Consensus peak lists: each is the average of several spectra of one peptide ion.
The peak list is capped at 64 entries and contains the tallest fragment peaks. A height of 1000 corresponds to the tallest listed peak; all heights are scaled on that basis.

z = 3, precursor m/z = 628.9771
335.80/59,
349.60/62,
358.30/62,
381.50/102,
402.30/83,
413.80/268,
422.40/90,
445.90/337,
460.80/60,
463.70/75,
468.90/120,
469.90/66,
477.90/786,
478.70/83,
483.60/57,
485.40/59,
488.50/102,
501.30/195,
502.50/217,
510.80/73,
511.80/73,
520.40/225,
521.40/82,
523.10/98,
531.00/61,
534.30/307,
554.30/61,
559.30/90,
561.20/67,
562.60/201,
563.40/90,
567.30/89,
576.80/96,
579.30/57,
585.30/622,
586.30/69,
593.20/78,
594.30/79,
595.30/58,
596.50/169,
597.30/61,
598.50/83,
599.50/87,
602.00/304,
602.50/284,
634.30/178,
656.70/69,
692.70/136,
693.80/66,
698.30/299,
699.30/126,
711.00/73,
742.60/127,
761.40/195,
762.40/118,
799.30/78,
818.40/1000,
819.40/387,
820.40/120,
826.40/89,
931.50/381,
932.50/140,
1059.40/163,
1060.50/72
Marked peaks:
349.60: b6++
402.30: y3
413.80: b7++
468.90: b8-H2O++
477.90: b8++
501.30: y4
534.30: b9++
561.20: b5
585.30: y10-H2O++
594.30: y10++
692.70: b12++
698.30: b6
699.30: b6 iso1
742.60: b13++
761.40: y6
762.40: y6 iso1
818.40: y7
819.40: y7 iso1
826.40: b7
931.50: y8
932.50: y8 iso1
Best candidate: GREM[Oxidation]AHQQIGMEVLNR [0.99]
PTMs: oxidation on M4
Formula: C76H129N27O25S2
Theoretical neutral mass: 1883.9094 Da
Explained intensity: 54%
From protein: Translation initiation factor IF-3 (infC, P0A707)
Protein's organism: Escherichia coli

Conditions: Species of origin: Escherichia coli. Ion dissociation was performed by CID. Expect fragment mass errors of up to 0.5 m/z.